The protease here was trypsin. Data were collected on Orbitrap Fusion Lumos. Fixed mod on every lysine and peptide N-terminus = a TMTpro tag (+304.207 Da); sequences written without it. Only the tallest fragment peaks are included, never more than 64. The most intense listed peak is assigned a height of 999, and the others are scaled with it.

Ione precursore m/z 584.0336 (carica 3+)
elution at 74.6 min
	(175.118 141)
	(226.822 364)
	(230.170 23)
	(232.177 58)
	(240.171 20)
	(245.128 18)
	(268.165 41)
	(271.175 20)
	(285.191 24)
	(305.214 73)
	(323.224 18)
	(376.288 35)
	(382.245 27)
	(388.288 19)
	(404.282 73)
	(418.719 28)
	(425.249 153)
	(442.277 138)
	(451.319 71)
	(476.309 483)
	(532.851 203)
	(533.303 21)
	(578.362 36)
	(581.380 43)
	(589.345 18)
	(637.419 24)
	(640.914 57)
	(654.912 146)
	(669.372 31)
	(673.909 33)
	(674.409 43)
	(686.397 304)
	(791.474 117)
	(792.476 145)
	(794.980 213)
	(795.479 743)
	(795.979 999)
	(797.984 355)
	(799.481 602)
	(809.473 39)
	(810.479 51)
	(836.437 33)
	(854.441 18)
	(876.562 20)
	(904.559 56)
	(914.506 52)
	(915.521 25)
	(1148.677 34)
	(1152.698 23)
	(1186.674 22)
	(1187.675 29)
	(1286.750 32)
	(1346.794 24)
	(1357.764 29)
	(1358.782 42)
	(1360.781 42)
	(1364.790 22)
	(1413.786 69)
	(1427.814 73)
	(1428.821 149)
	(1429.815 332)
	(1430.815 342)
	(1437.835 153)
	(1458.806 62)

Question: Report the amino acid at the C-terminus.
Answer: Arginine (R).

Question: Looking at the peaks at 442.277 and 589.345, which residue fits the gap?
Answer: Peak-to-peak difference 147.068; matches phenylalanine (F), residue mass 147.068.

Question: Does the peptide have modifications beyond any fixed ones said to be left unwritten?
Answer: The answer is no.

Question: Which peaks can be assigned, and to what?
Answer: 175.118 -> y1, 268.165 -> internal-PGL, 271.175 -> y2-NH3, 305.214 -> cleaved tag, 376.288 -> a1, 404.282 -> b1, 425.249 -> y4-NH3, 442.277 -> y4, 476.309 -> b3^2, 532.851 -> b4^2, 578.362 -> prec-NH3^3, 581.380 -> b5^2, 589.345 -> y5, 654.912 -> b6^2, 669.372 -> y6-NH3, 673.909 -> y9^2, 674.409 -> y9^2 isotope, 686.397 -> y6, 799.481 -> y7, 914.506 -> y8

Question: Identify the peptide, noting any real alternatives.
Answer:
1. VKDIPFPGLR [very high, 99%]

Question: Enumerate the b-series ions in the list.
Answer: b1, b3, b4, b5 and b6.

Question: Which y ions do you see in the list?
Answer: y1, y4, y5, y6, y7, y8 and y9.

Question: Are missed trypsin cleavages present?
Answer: Yes: after K2 (1 in all).

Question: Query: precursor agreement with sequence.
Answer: The theoretical value, m/z 584.0339, yields a relative error of -0.5 ppm.